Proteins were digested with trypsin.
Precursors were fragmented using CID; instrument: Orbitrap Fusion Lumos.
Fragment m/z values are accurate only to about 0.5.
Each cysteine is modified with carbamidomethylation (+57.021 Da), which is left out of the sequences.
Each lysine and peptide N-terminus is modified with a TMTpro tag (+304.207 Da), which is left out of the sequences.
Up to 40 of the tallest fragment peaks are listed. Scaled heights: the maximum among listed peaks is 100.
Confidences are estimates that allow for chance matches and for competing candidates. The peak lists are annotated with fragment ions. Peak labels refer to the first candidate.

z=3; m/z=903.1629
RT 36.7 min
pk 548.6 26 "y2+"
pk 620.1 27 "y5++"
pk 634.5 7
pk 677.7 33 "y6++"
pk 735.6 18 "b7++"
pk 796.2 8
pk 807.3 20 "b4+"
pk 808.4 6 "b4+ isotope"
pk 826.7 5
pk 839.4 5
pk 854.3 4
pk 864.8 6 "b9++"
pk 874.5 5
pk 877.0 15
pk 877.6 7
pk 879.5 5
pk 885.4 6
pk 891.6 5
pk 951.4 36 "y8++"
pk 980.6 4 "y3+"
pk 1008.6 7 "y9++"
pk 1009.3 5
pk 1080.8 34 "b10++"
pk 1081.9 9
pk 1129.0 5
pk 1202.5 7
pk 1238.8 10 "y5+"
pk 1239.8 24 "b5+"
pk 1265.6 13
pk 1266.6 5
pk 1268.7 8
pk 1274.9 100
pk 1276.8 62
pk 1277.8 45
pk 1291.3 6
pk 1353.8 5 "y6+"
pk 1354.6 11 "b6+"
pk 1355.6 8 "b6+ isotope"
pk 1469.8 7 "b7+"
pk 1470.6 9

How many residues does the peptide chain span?
Residues: 12.

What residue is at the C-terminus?
K = lysine.

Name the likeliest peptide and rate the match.
- EEEDKDDEEKPK (99%)

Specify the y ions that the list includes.
y2, y3, y5, y6, y8 and y9.